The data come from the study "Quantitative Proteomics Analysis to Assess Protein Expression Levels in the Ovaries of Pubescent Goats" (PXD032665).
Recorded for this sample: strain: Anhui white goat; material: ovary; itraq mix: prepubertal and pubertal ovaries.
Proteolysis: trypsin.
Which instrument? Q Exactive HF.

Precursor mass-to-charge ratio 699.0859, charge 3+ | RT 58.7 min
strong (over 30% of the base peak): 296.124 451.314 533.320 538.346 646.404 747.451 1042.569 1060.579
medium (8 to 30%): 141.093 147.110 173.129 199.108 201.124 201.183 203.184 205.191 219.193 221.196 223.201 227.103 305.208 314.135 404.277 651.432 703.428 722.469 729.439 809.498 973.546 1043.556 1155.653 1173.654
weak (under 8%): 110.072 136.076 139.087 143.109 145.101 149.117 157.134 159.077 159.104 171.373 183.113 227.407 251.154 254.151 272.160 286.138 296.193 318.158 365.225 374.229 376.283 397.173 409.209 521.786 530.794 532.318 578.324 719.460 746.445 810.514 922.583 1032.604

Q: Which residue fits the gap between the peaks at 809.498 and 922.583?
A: A gap of 113.085 fits leucine or isoleucine (L/I), residue mass 113.084.

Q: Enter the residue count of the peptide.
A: Residue count: 14.

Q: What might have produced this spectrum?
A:
1. [iTRAQ8plex]-VEITPESILSALSK[iTRAQ8plex] [99%]

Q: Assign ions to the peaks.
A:
mz,ion
451.314,y1
538.346,y2
651.432,y3
722.469,y4
809.498,y5
922.583,y6
404.277,b1
533.320,b2
646.404,b3
747.451,b4
973.546,b6
1060.579,b7
1173.654,b8
729.439,b4-18
1042.569,b7-18
1155.653,b8-18
376.283,a1
719.460,a4
159.077,int SA
199.108,int TP
227.103,int PE
254.151,int LSA-18
272.160,int LSA
296.124,int PES-18
314.135,int PES

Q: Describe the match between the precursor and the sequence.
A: The calculated value is m/z 699.0872, and the resulting error is -1.8 ppm.

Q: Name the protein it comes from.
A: Regulation of nuclear pre-mRNA domain-containing protein 2 (RPRD2, A0A452FUV8), residues 515 to 528.